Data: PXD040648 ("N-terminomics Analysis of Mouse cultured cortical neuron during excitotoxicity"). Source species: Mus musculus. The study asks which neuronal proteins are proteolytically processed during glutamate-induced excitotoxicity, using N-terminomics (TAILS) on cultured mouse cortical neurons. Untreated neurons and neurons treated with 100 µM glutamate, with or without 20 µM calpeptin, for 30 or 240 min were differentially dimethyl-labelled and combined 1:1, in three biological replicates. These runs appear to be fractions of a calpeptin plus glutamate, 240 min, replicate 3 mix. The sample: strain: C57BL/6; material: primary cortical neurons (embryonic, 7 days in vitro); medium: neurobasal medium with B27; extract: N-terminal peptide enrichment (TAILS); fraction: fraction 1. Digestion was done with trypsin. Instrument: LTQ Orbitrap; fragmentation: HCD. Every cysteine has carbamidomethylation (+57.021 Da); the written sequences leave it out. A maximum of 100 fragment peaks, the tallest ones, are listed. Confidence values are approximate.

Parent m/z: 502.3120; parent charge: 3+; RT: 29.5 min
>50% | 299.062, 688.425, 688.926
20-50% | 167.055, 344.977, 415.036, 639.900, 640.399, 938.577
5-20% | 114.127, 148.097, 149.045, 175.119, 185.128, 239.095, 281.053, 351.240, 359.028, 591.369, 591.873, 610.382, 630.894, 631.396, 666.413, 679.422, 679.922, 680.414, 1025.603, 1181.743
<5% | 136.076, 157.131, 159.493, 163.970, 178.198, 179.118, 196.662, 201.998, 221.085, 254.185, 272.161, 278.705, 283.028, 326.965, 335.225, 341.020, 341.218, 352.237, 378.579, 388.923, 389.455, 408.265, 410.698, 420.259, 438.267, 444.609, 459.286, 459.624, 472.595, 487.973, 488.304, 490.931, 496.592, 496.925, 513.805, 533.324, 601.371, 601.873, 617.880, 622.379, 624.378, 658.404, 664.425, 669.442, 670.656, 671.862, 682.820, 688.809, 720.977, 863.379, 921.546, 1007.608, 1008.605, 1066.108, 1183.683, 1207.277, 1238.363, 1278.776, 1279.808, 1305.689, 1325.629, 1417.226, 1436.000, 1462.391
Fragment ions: 688.926 -> y_12 2+ isotope, 688.425 -> y_12 2+, 640.399 -> y_11 2+ isotope, 639.900 -> y_11 2+, 938.577 -> y_8, 1025.603 -> y_9, 679.922 -> y_12-NH3 2+, 591.873 -> y_10 2+ isotope, 175.119 -> y_1, 631.396 -> y_11-NH3 2+, 679.422 -> y_12-H2O 2+, 630.894 -> y_11-H2O 2+, 591.369 -> y_10 2+, 351.240 -> PPK[Dimethyl] internal, 1181.743 -> y_10, 669.442 -> y_5, 335.225 -> y_5 2+, 459.624 -> y_12 3+ isotope, 921.546 -> y_8-NH3, 1278.776 -> y_11, 1008.605 -> y_9-H2O isotope, 459.286 -> y_12 3+, 1007.608 -> y_9-H2O, 341.218 -> PK[Dimethyl]S internal
Candidates, best first:
  [Dimethyl]-TPPK[Dimethyl]SPATPK[Dimethyl]QLR (90%)
Modifications: dimethylation on the N-terminus, dimethylation on K4 and dimethylation on K10
Theoretical neutral mass: 1503.9137 Da
Precursor error: +0.3 ppm
Backbone bonds with an ion: 7 of 12
Organism: Mus musculus
Precursor neutral mass: 1503.914 Da
Order not shown by the fragments: P6-T8, P9-L12